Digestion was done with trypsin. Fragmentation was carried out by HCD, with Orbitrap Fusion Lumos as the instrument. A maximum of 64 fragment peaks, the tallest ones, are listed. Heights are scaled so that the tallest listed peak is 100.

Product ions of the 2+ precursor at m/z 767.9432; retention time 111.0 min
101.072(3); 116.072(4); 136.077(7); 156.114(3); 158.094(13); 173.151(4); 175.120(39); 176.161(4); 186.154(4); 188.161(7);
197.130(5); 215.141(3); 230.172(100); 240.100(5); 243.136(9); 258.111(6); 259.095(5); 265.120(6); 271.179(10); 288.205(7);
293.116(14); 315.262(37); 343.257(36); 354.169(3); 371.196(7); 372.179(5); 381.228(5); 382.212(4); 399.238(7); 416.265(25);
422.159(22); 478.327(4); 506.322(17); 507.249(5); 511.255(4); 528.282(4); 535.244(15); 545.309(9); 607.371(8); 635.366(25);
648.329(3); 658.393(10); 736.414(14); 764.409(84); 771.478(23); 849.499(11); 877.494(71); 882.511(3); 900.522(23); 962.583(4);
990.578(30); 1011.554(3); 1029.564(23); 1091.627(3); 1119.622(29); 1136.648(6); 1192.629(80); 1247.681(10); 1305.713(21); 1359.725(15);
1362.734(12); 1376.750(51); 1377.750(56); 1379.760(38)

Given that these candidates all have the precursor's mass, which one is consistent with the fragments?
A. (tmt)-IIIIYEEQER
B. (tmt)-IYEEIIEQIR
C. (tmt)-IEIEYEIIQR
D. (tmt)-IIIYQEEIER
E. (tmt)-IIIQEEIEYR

B, peptide (tmt)-IYEEIIEQIR. Matched b and y ions per candidate: 3 for A, 17 for B, 7 for C, 3 for D and 3 for E.

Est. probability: 0.99
Labelled peaks:
| m/z | ion |
|---|---|
| 175.120 | y1 +R |
| 288.205 | y2 +I |
| 416.265 | y3 +Q |
| 545.309 | y4 +E |
| 658.393 | y5 +I |
| 771.478 | y6 +I |
| 900.522 | y7 +E |
| 1029.564 | y8 +E |
| 1192.629 | y9 +Y |
| 343.257 | b1 +(tmt)-I |
| 506.322 | b2 +Y |
| 635.366 | b3 +E |
| 764.409 | b4 +E |
| 877.494 | b5 +I |
| 990.578 | b6 +I |
| 1119.622 | b7 +E |
| 1247.681 | b8 +Q |
| 158.094 | y1-NH3 |
| 271.179 | y2-NH3 |
| 399.238 | y3-NH3 |
| 528.282 | y4-NH3 |
| 882.511 | y7-H2O |
| 1011.554 | y8-H2O |
| 315.262 | a1 |
| 478.327 | a2 |
| 607.371 | a3 |
| 736.414 | a4 |
| 849.499 | a5 |
| 962.583 | a6 |
| 1091.627 | a7 |
| 215.141 | internal EI-CO |
| 240.100 | internal EQ-H2O |
| 243.136 | internal EI |
| 258.111 | internal EQ |
| 259.095 | internal EE |
| 265.120 | internal YE-CO |
| 293.116 | internal YE |
| 354.169 | internal EEI-H2O |
| 371.196 | internal IEQ |
| 372.179 | internal EEI |
| 422.159 | internal YEE |
| 535.244 | internal YEEI |
| 101.072 | imm. Q |
| 136.077 | imm. Y |
| 230.172 | intact tag |